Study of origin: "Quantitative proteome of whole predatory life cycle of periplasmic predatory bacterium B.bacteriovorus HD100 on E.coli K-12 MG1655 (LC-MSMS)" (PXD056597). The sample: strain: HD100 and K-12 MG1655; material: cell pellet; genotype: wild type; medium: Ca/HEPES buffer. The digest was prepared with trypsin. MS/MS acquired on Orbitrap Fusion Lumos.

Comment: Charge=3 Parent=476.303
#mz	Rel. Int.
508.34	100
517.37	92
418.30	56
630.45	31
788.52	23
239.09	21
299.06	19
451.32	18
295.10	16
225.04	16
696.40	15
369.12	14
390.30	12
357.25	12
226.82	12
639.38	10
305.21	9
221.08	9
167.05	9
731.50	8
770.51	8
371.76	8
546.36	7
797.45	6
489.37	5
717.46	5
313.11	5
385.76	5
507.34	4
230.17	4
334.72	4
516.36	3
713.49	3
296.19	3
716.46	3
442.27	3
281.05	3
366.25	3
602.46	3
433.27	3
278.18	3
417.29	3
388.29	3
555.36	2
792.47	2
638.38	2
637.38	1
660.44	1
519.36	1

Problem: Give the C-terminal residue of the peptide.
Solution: K (lysine).

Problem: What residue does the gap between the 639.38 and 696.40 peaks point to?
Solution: With a residue mass of 57.02, glycine (G) matches the gap of 57.02.

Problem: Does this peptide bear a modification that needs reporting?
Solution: Yes (a TMTpro tag on the N-terminus and a TMTpro tag on K8).

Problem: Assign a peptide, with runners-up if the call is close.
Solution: [+304.2071]-IVLTGMGK[+304.2071] 99%

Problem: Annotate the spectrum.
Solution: 305.21 tag ion, 390.30 a(1), 418.30 b(1), 451.32 y(1), 489.37 a(2), 508.34 y(2), 517.37 b(2), 602.46 a(3), 630.45 b(3), 639.38 y(3), 696.40 y(4), 713.49 b(4)-H2O, 731.50 b(4), 770.51 b(5)-H2O, 788.52 b(5), 797.45 y(5)

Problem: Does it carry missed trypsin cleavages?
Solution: It has none.

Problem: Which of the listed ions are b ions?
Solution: b1, b2, b3, b4 and b5.